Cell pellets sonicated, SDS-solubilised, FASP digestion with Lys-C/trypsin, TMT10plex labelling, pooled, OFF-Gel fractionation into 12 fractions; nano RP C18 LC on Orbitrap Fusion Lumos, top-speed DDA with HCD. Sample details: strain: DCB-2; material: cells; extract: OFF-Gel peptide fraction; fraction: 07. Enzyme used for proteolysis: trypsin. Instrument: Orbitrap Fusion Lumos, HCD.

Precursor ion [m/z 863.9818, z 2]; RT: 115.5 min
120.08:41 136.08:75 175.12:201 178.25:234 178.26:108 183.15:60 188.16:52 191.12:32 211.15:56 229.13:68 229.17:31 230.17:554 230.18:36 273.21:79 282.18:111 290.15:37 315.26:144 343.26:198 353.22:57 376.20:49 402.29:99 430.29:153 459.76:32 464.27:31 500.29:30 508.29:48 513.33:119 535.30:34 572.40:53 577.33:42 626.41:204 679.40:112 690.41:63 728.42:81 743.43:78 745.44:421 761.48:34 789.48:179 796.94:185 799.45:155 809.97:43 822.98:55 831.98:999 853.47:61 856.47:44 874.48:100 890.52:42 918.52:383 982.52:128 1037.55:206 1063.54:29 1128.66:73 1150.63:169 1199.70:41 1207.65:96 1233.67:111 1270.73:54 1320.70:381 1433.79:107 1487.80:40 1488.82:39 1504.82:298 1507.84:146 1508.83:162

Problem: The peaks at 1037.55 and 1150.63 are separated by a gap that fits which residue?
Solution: Measured gap 113.08 versus residue mass 113.08: a match to leucine or isoleucine (L/I).

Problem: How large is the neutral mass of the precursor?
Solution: The value is 1725.949 Da, the product of (m/z − 1.00728) and 2.

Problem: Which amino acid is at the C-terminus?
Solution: Arginine, i.e. R.

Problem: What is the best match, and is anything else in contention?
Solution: {"[+229.1629]-LSM[+15.9949]LYEPLAAFAR": "very strong, 99%"}

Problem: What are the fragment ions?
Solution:
ion	m/z
imm F	120.08
imm Y	136.08
y1	175.12
y2-NH3	229.13
tag ion	230.17
internal PLA	282.18
internal AAF	290.15
a1	315.26
b1	343.26
internal PLAA	353.22
y3-NH3	376.20
a2	402.29
b2	430.29
y4	464.27
internal PLAAF	500.29
b3-CH4SO	513.33
y5	535.30
b3	577.33
b4-CH4SO	626.41
b4	690.41
y7-NH3	728.42
y7	745.44
b5-CH4SO	789.48
precursor-CH4SO^2	831.98
b5	853.47
y8-H2O	856.47
y8	874.48
b6-CH4SO	918.52
b6	982.52
y9	1037.55
b8-CH4SO	1128.66
y10	1150.63
b9-CH4SO	1199.70
y11-CH4SO	1233.67
b10-CH4SO	1270.73
y12-CH4SO	1320.70